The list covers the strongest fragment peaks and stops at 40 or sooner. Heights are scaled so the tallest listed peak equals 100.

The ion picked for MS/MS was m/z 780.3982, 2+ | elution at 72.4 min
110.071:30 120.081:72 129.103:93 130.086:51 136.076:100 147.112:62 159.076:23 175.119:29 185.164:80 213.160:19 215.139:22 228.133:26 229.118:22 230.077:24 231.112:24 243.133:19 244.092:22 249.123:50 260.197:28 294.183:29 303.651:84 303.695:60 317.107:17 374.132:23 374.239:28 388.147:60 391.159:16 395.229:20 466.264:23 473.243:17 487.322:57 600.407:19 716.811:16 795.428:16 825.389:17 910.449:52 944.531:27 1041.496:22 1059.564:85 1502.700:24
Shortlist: {"ASNDLDENTILNLK": "99%"}
PTMs: none
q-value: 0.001
Observed mass: 1558.782 Da
Peptide ends: one end was not made by the enzyme
Assigned peaks: y1-H2O+ (129.103), y1-NH3+ (130.086), y1+ (147.112), b2+ (159.076), y2+ (260.197), int(SND) (317.107), y3+ (374.239), b4+ (388.147), y4+ (487.322), y5+ (600.407), y8+ (944.531), y9+ (1059.564)

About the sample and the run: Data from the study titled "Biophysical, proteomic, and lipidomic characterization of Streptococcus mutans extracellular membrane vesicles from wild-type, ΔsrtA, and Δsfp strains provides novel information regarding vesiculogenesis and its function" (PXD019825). The sample is from Streptococcus mutans serotype C. Sample details: material: cytoplasmic membrane; medium: Terleckyj defined medium; genotype: wild type. Enzyme used for proteolysis: trypsin. Mass spectrometer: Q Exactive HF.